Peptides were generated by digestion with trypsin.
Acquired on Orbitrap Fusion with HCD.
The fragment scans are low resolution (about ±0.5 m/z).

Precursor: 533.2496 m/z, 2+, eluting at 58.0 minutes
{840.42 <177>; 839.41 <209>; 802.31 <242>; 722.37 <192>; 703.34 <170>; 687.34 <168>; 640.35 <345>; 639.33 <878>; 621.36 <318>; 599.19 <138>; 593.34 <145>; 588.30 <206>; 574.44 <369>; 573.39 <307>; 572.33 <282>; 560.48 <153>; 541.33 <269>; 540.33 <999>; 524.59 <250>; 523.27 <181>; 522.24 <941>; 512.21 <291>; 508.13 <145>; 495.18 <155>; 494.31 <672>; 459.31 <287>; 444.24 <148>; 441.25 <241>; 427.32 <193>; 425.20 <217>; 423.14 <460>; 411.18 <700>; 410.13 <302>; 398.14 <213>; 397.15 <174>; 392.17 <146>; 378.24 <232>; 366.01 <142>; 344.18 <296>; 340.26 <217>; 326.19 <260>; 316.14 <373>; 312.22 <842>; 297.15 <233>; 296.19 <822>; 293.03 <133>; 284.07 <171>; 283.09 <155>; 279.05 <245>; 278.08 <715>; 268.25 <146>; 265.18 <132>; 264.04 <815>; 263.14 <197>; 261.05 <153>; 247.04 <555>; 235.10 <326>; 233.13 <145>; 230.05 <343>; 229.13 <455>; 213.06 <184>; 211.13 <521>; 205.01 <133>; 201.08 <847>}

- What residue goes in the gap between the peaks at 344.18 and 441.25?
  Observed difference: 97.07. Matching residue: proline (P). Residue mass: 97.05.

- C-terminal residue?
  Methionine (M).

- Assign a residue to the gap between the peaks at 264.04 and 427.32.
  Taking the difference yields 163.28, in agreement with tyrosine (Y), residue mass 163.06.

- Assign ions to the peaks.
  {"a(2)+": 201.08, "b(2)-H2O+": 211.13, "b(2)+": 229.13, "y(2)+": 264.04, "a(3)+": 316.14, "b(3)-H2O+": 326.19, "b(3)+": 344.18, "y(3)+": 427.32, "b(4)+": 441.25, "b(5)-H2O+": 522.24, "b(5)-H2O+ isotope": 523.27, "b(5)+": 540.33, "b(5)+ isotope": 541.33, "b(6)-H2O+": 621.36, "b(6)+": 639.33, "b(6)+ isotope": 640.35, "y(6)+": 722.37}

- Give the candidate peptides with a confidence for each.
  EVDPVVYNM (99%)

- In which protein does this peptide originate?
  26S proteasome regulatory subunit 10B homolog A (RPT4A, Q9SEI3), residues 120 to 128 (shared; other genes: 4).